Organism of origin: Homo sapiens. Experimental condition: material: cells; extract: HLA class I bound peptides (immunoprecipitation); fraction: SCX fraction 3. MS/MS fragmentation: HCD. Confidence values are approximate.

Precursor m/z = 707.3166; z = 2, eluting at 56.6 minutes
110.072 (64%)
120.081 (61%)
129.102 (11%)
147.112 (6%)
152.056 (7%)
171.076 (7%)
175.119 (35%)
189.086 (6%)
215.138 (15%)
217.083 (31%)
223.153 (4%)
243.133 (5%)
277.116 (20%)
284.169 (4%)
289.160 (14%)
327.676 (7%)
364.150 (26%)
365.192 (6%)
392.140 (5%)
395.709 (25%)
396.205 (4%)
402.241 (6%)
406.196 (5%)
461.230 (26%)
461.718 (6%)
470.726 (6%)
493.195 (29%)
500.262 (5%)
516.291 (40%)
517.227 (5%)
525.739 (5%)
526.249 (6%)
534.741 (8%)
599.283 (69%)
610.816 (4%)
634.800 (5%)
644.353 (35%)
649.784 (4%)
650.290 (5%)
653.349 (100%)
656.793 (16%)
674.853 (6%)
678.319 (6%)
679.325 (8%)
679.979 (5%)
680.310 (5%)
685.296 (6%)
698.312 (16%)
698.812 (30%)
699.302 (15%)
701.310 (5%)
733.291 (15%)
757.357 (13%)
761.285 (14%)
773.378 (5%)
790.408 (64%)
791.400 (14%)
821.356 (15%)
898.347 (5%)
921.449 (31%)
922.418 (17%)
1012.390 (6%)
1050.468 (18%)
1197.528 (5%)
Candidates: {"TDFEMHHNINR": "near certain"}
Mods: none
Calculated monoisotopic mass: 1412.6255 Da
Mass error: -4.9 ppm
Protein match: Dedicator of cytokinesis protein 10 (DOCK10, Q96BY6)
Location: 1966-1976
Observed mass: 1412.619 Da
Stretches of unproven order: none
Fragment matches: 175.119 [y1], 289.160 [y2], 402.241 [y3], 516.291 [y4], 653.349 [y5], 790.408 [y6], 395.709 [y6(2+)], 921.449 [y7], 461.230 [y7(2+)], 525.739 [y8(2+)], 599.283 [y9(2+)], 656.793 [y10(2+)], 217.083 [b2], 364.150 [b3], 493.195 [b4], 761.285 [b6], 898.347 [b7], 1012.390 [b8], 773.378 [y6-NH3], 517.227 [y8-NH3(2+)], 189.086 [a2], 698.312 [precursor-H2O(2+)], 698.812 [precursor-NH3(2+)], 277.116 [int(FE)], 365.192 [int(HNI)], 110.072 [imm. H], 120.081 [imm. F]